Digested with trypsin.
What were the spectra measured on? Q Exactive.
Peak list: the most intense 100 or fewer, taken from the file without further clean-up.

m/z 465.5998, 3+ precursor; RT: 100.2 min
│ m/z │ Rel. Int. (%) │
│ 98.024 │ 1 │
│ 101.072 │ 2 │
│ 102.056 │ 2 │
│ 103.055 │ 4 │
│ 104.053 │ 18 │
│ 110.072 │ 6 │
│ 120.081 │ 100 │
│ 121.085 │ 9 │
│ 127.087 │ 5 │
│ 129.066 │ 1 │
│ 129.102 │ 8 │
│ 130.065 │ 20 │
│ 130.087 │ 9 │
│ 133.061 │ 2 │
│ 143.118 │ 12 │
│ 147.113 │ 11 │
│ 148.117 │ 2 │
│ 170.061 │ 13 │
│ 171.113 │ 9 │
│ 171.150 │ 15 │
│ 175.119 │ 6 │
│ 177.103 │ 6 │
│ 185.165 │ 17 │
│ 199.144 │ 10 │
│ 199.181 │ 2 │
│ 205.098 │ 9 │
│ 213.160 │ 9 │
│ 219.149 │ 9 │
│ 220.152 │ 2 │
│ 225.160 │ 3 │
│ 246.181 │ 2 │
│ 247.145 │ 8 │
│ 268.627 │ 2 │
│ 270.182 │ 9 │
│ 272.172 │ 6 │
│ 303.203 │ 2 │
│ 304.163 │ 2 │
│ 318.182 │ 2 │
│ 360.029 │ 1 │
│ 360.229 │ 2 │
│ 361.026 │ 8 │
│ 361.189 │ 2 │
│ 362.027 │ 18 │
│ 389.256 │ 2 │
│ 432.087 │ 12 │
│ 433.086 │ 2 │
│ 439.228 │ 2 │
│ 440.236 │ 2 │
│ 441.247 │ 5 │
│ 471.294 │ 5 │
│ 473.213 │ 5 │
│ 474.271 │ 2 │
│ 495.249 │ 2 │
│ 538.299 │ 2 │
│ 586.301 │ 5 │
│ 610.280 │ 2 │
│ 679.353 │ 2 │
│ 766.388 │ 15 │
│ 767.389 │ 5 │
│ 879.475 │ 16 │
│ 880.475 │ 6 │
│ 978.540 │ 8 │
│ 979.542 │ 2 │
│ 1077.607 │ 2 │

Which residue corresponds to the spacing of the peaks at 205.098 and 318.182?
The spacing of 113.084 matches leucine or isoleucine (L/I), whose residue mass is 113.084.

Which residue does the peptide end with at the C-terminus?
Lysine, symbol K.

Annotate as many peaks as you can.
y_1 at 147.113; y_3 at 441.247; y_5 at 679.353; y_6 at 766.388; y_7 at 879.475; y_8 at 978.540; y_9 at 1077.607; b_2 at 205.098; b_3 at 318.182; y_1-H2O at 129.102; y_1-NH3 at 130.087; a_2 at 177.103; internal-GI-CO at 143.118; internal-GI at 171.113; internal-VV-CO at 171.150; internal-IV-CO at 185.165; internal-VV at 199.144; internal-IV at 213.160; internal-GIV at 270.182; internal-LSTH at 439.228; internal-STHF at 473.213; imm. H at 110.072; imm. F at 120.081; imm. F isotope at 121.085; y_1 isotope at 148.117; y_6 isotope at 767.389; y_7 isotope at 880.475; y_8 isotope at 979.542

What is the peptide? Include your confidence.
FGIVVLSTHFFK
Confidence in the match: 99%
Runners-up: none

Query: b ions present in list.
b2 and b3.

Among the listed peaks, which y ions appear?
y1, y3, y5, y6, y7, y8 and y9.

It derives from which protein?
NAD(+) hydrolase PdTIR (Pden_0113, A1AY86), residues 221 to 232.

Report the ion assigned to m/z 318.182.
m/z 318.182 is identified as b_3, representing the first 3 residues (FGI), charge 1+.